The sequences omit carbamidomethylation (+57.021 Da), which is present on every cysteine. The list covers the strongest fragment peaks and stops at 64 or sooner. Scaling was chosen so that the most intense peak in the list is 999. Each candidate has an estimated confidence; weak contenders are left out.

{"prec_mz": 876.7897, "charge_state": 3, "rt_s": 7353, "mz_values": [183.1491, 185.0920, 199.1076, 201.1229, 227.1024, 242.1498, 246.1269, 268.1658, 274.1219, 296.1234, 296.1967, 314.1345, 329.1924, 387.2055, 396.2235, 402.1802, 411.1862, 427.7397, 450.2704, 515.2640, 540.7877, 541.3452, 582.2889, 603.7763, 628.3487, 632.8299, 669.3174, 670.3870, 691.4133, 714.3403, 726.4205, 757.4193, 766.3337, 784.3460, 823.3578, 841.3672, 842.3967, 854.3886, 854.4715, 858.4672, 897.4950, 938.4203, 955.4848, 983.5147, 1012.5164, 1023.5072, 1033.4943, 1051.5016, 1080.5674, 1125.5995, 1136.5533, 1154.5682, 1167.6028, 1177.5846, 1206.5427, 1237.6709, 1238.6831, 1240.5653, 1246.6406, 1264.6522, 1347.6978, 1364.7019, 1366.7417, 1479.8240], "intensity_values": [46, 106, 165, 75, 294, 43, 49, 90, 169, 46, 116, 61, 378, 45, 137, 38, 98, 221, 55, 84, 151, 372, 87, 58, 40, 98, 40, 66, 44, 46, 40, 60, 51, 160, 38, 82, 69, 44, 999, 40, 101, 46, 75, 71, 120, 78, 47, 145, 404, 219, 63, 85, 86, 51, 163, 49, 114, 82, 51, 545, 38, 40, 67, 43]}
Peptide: LSIPGLQGESDGPLPSPEPSEPGLVR
Conf.: 0.90
Also possible: none
Modifications: none
Monoisotopic mass: 2627.3443 Da
Precursor mass error: +1.1 ppm
Explained intensity: 62%
Bonds covered: 10 of 25
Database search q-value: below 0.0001
Protein: Fatty acid synthase (FAS, A0A291P0K6)
Taxon: Dicentrarchus labrax
Fragment ions: PS internal 185.0920 | PE-CO internal 199.1076 | b2 201.1229 | PE internal 227.1024 | LQ internal 242.1498 | IPG internal 268.1658 | SPE-H2O internal 296.1234 | b3-H2O 296.1967 | SPE internal 314.1345 | PGLQ internal 396.2235 | PSPE internal 411.1862 | y8^2 427.7397 | b5-H2O 450.2704 | y10^2 540.7877 | y5 541.3452 | PGLQGE internal 582.2889 | y12^2 632.8299 | y6 670.3870 | b7-H2O 691.4133 | y7 757.4193 | y8 854.4715 | y9 983.5147 | y10 1080.5674 | b12-H2O 1136.5533 | b12 1154.5682 | y11 1167.6028 | y12-H2O 1246.6406 | y12 1264.6522 | b14 1364.7019

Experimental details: The sample was sourced from Dicentrarchus labrax. Proteins were digested with trypsin. Mass spectrometer: Q Exactive.